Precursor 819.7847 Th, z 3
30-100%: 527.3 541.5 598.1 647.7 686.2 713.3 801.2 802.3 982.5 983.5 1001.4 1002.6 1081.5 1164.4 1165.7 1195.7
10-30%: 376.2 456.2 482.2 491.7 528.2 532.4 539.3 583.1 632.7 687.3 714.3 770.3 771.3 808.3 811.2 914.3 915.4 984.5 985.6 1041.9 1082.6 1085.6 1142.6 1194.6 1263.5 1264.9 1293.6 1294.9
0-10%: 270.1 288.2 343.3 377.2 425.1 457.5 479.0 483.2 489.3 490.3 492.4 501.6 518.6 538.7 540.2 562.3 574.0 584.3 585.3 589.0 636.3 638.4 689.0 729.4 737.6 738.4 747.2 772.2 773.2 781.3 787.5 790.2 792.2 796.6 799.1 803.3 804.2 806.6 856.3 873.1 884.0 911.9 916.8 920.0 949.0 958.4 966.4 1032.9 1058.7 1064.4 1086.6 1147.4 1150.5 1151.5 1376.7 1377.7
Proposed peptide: (tmt)-LLAGEGPDVLVYSLDFGGHLR
How sure: 99%
Not ruled out: -
Chemical formula: C110[13C]4H178N27[15N]O32 | Calculated monoisotopic mass: 2456.3266 Da | Bonds covered: 15 of 20 | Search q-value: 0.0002 | Organism: Homo sapiens | Measured neutral mass: 2456.332 Da
Interpreted peaks: 288.2 is y2; 425.1 is y3; 456.2 is b2; 482.2 is y4; 483.2 is y4 iso1; 527.3 is b3; 528.2 is b3 iso1; 539.3 is y5; 540.2 is y5 iso1; 583.1 is y10++; 598.1 is b10++; 632.7 is y11++; 647.7 is b11++; 686.2 is y6; 687.3 is y6 iso1; 689.0 is y12++; 713.3 is b5; 714.3 is b5 iso1; 729.4 is y13-H2O++ or b12++; 738.4 is y13++; 770.3 is b6; 771.3 is b6 iso1; 801.2 is y7; 873.1 is y16++; 914.3 is y8; 982.5 is b8; 983.5 is b8 iso1; 1001.4 is y9 or y19++; 1081.5 is b9; 1082.6 is b9 iso1; 1085.6 is b19++; 1164.4 is y10; 1194.6 is b10; 1263.5 is y11; 1293.6 is b11; 1376.7 is y12

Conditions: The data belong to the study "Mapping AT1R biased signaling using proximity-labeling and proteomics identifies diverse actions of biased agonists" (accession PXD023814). Organism(s): Homo sapiens. Digestion was done with trypsin. The data were collected using CID fragmentation. The fragment scans are low resolution (about ±0.5 m/z).